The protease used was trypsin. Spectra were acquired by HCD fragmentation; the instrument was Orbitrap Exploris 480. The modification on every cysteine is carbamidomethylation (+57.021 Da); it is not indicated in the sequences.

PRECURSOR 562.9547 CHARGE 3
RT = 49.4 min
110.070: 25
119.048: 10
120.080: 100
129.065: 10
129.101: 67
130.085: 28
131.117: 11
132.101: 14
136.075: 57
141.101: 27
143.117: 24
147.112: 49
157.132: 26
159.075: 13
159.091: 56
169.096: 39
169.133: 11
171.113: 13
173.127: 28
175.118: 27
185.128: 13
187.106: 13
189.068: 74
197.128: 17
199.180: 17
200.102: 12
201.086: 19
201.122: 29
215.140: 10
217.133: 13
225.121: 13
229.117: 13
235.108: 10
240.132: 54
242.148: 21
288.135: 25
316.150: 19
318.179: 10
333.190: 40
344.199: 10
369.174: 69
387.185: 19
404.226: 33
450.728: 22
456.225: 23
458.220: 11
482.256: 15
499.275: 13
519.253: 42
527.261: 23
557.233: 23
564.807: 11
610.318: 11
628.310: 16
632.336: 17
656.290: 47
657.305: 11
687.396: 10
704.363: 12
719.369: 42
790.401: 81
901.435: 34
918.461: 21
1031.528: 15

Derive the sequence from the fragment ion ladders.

A neutral mass of 1685.842 Da follows from the precursor at m/z 562.9547 with charge 3+.

y series, read from the C-terminus, starting from water plus a proton (19.018):
y1 147.112: +128.094 = K
y2 333.190: +186.078 = W
y3 404.226: +71.036 = A
y4 519.253: +115.027 = D
y5 632.336: +113.083 = L/I
y6 719.369: +87.033 = S
y7 790.401: +71.032 = A
y8 918.461: +128.060 = Q
Last y ion to MH+: 768.39 = an unresolved gap

The b ladder begins at 1.007 (a proton) and is read from the N-terminus:
b2 189.068: +188.061 = a gap (could be G + M, or S + T, in either order)
b3 288.135: +99.067 = V
b5 456.225: +168.090 = a gap (could be A + P, in either order)
b6 527.261: +71.036 = A

Given the precursor mass, the b ion at 527.261 and the y ion at 918.461 break bonds that are 242.13 apart: a gap (could be E + L/I, or K + N, in either order)

Combined: [188.061 Da]V[168.090 Da]A[242.13 Da]QASLDAWK. These steps give only the mass of each gap. Each L may be isoleucine.

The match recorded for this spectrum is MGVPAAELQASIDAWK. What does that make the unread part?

MG weighs 188.062, for the gap of 188.061.
PA weighs 168.090, for the gap of 168.090.
EL weighs 242.127, for the gap of 242.13.
The peptide's calculated mass is 1685.845 Da.

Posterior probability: 0.99
Annotated peaks:
147.112 y(1)
333.190 y(2)
404.226 y(3)
519.253 y(4)
632.336 y(5)
719.369 y(6)
790.401 y(7)
918.461 y(8)
189.068 b(2)
288.135 b(3)
456.225 b(5)
527.261 b(6)
129.101 y(1)-H2O
130.085 y(1)-NH3
901.435 y(8)-NH3
450.728 y(8)-H2O²⁺
240.132 internal-PAA
316.150 internal-SID
369.174 internal-PAAE
387.185 internal-ASID
482.256 internal-PAAEL
610.318 internal-PAAELQ
159.091 imm. W